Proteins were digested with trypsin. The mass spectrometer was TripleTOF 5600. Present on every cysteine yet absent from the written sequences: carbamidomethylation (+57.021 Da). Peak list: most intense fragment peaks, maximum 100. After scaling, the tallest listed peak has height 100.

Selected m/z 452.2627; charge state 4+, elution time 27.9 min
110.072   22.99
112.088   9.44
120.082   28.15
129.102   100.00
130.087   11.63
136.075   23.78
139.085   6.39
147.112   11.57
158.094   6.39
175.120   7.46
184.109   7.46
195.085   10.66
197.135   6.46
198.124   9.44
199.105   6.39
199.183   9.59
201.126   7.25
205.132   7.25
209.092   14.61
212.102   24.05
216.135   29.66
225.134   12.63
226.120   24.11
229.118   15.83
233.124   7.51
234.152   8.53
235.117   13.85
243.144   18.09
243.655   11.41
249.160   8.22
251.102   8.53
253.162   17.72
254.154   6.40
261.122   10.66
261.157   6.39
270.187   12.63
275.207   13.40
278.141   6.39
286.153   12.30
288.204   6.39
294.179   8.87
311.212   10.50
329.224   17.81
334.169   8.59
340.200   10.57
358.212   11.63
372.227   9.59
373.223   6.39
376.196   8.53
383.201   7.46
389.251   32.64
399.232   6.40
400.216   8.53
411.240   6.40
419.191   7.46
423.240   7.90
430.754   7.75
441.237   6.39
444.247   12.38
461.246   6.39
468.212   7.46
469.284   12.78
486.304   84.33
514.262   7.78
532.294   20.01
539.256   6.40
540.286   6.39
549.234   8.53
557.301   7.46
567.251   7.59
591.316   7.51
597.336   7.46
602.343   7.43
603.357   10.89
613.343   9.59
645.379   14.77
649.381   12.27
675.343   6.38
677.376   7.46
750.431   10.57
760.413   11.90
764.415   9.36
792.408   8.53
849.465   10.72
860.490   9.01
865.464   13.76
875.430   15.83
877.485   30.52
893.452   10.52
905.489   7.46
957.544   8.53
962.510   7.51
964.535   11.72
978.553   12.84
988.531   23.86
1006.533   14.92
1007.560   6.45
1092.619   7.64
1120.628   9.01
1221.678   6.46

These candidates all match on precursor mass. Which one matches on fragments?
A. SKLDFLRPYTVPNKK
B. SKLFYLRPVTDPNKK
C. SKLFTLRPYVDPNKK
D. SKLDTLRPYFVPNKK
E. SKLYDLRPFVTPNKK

A, which is SKLDFLRPYTVPNKK. The b and y ion matches total 14 for A, 9 for B, 9 for C, 9 for D and 9 for E.

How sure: very strong, 99%
Labelled peaks: R-NH3 immonium (112.088), F immonium (120.082), y(1)-H2O+ (129.102), y(1)-NH3+ (130.087), Y immonium (136.075), y(1)+ (147.112), b(2)-H2O+ (198.124), b(2)-NH3+ (199.105), b(2)+ (216.135), y(4)++ (243.655), y(2)+ (275.207), b(3)-H2O+ (311.212), b(3)+ (329.224), internal PNK (340.200), y(3)-NH3+ (372.227), y(3)+ (389.251), b(7)++ (430.754), b(4)+ (444.247), y(4)-NH3+ (469.284), y(4)+ (486.304), b(5)+ (591.316), b(7)+ (860.490), b(8)+ (957.544), a(9)+ (1092.619), b(9)+ (1120.628), b(10)+ (1221.678)